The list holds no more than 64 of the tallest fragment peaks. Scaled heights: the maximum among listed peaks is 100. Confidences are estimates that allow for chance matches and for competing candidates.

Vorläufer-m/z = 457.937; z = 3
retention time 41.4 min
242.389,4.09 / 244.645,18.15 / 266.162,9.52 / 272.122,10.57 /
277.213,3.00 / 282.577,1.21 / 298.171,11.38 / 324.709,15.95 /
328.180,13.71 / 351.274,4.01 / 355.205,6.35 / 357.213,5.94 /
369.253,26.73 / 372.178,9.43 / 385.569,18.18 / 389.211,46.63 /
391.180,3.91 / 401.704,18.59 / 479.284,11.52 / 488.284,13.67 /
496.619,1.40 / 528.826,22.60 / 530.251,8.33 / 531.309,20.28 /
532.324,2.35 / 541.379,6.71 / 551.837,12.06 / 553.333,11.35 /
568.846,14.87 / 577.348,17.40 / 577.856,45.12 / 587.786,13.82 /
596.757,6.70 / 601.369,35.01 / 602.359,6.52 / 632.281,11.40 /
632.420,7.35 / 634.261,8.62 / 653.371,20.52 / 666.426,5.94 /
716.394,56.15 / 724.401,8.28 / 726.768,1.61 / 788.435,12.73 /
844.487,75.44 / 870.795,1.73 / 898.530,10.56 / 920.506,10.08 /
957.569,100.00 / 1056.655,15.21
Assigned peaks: [(244.645, "y4++"), (357.213, "int IKD"), (389.211, "y3"), (479.284, "y8++"), (488.284, "y4"), (528.826, "y9++"), (553.333, "int PVIKD"), (568.846, "y10-NH3++"), (577.348, "y10++"), (601.369, "y5"), (716.394, "y6"), (844.487, "y7"), (957.569, "y8"), (1056.655, "y9")]
Suggested sequence: AFPVIKDLVVDR
Estimated confidence: near certain
Chemical formula: C64H106N16O17
Explained intensity: 54%
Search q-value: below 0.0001

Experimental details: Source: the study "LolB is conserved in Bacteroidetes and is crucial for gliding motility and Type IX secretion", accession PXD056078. The sample material stems from Flavobacterium johnsoniae. Enzyme used for proteolysis: trypsin. For these measurements the instrument was timsTOF Pro.